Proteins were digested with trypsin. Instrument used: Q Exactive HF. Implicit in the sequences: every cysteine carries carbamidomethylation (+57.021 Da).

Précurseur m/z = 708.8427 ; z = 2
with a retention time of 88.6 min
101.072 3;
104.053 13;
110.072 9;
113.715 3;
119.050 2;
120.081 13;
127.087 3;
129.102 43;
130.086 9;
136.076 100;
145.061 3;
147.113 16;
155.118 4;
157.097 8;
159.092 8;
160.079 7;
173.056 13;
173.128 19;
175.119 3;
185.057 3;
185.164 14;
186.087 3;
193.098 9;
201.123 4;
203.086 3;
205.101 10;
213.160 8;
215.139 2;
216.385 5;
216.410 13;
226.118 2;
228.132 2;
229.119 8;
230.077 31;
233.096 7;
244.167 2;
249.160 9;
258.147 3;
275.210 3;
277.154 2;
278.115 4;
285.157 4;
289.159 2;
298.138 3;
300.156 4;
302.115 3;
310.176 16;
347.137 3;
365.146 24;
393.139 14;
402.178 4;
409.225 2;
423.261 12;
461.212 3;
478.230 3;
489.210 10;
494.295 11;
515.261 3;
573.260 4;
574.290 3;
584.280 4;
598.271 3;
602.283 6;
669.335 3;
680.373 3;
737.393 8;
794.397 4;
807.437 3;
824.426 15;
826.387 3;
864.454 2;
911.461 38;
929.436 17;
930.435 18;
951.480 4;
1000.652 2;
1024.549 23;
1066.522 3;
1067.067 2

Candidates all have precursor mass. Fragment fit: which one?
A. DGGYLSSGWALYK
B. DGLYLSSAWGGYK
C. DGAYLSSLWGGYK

A, DGGYLSSGWALYK.

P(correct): 0.99
Peak identities: imm(Y) (136.076) | y1-H2O (129.102) | y8 (911.461) | b3 (230.077) | a4 (365.146) | y9 (1024.549) | LS-CO internal (173.128) | y1 (147.113) | y2 (310.176) | y7 (824.426) | b4 (393.139) | b2 (173.056) | y3 (423.261) | y4 (494.295) | y1-NH3 (130.086) | YL-CO internal (249.160) | y6 (737.393) | imm(W) (159.092) | LS internal (201.123) | SGWA internal (402.178) | GGY internal (278.115) | y5 (680.373) | a2 (145.061) | YL internal (277.154)